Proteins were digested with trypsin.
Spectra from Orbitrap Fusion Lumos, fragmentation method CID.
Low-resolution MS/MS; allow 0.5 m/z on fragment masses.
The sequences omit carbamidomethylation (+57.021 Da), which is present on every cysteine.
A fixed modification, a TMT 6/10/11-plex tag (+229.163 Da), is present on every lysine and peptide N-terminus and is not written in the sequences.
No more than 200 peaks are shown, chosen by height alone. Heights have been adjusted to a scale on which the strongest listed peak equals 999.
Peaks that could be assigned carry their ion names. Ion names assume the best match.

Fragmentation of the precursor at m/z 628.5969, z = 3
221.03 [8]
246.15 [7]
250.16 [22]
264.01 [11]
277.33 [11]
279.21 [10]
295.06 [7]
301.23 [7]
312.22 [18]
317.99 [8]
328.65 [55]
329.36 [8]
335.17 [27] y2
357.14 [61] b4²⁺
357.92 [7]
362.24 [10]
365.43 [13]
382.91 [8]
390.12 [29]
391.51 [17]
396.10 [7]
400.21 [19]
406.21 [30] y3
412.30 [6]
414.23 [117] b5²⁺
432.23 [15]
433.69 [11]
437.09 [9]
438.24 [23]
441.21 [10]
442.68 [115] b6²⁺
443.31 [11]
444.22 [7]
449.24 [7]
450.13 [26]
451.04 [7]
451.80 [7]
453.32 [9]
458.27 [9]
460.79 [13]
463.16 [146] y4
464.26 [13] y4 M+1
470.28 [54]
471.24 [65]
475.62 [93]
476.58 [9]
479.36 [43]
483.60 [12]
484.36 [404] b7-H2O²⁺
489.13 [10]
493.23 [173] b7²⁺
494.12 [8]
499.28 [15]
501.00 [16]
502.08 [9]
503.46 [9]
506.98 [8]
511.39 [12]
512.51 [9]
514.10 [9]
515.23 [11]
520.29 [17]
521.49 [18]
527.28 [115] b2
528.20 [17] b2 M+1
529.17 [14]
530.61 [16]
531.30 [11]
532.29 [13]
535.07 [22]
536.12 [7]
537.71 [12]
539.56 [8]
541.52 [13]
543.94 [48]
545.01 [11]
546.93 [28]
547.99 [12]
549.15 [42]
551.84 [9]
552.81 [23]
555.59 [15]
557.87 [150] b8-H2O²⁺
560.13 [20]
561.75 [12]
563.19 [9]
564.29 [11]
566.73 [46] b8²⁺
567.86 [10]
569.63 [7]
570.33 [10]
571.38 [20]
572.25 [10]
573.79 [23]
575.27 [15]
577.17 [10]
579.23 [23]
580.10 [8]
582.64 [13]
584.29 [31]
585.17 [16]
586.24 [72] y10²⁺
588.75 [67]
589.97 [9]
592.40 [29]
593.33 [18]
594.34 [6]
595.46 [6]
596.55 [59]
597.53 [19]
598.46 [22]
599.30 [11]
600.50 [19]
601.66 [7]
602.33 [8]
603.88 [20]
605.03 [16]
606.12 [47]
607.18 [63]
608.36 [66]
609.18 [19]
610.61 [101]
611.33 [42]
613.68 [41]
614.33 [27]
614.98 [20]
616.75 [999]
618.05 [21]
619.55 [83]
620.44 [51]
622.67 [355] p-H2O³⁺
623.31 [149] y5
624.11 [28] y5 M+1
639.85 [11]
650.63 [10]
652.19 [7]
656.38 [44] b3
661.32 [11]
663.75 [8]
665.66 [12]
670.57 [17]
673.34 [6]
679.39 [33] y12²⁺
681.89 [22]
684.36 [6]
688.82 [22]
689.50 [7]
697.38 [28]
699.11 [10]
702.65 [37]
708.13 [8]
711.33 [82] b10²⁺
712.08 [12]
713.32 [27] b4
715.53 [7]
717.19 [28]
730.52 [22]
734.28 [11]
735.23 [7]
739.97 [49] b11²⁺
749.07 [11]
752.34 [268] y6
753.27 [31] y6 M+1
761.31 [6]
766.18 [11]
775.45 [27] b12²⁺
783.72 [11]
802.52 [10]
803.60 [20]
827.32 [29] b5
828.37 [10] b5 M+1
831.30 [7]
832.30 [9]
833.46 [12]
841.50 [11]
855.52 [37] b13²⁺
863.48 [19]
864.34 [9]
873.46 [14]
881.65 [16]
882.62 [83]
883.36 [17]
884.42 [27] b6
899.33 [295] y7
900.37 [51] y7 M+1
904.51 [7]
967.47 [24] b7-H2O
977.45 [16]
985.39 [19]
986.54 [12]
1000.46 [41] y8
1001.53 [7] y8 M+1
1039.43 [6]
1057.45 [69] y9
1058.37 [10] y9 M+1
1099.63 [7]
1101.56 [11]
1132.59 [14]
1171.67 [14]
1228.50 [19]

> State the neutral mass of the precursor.
1882.769 Da, obtained as 3 × (m/z − 1.00728).

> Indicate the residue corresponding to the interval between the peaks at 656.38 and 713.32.
A residue mass of 57.02, that of glycine (G), matches the observed gap of 56.94.

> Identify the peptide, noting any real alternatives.
CHEGNGTFECGACR, probability 99%

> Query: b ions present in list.
b2, b3, b4, b5, b6, b7, b8, b10, b11, b12 and b13.

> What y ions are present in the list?
y2, y3, y4, y5, y6, y7, y8, y9, y10 and y12.

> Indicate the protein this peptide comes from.
Integrin beta-1 (ITGB1, P05556), residues 477 to 490.

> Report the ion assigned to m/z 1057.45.
The peak at m/z 1057.45 is the ion y9, which here means the last 9 residues (GTFECGACR), charge 1+.